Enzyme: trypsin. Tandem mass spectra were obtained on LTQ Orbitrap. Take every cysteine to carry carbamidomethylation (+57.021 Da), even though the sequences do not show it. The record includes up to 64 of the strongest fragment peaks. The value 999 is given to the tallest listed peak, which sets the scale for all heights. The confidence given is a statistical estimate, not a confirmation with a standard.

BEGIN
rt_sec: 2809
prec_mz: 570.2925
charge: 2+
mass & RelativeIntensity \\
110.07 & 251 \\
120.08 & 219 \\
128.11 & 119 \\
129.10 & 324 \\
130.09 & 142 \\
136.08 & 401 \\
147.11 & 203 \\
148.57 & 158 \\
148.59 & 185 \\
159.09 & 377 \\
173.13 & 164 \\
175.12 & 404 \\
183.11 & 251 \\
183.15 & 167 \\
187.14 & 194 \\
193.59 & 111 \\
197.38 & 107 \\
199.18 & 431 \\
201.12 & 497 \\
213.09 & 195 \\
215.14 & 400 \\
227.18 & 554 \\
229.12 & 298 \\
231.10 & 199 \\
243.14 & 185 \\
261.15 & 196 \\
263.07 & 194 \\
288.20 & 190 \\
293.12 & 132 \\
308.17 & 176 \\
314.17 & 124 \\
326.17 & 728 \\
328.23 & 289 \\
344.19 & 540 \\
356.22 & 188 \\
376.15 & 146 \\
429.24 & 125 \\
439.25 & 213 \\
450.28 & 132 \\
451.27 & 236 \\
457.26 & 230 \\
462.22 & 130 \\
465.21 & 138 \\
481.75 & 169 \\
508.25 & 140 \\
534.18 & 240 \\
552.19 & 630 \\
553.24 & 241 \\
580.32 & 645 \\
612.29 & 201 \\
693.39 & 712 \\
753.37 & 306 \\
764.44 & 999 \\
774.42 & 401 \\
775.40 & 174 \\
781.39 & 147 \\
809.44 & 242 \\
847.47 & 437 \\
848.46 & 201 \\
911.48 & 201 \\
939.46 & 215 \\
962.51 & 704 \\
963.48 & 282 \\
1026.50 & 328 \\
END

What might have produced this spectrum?
IDM(+15.99)ALEYIR - 0.99

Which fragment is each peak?
- imm(Y), 136.08
- y(1), 175.12
- a(2), 201.12
- b(2), 229.12
- y(2), 288.20
- int. ALE, 314.17
- b(3), 376.15
- y(3), 451.27
- y(4), 580.32
- y(5), 693.39
- y(6), 764.44
- y(7)-CH4SO, 847.47
- y(7), 911.48
- y(8), 1026.50

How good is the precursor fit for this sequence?
The theoretical m/z is 570.2919, which gives an error of +1.1 ppm.

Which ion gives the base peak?
m/z 764.44 is identified as y(6), representing the last 6 residues (ALEYIR), charge 1+.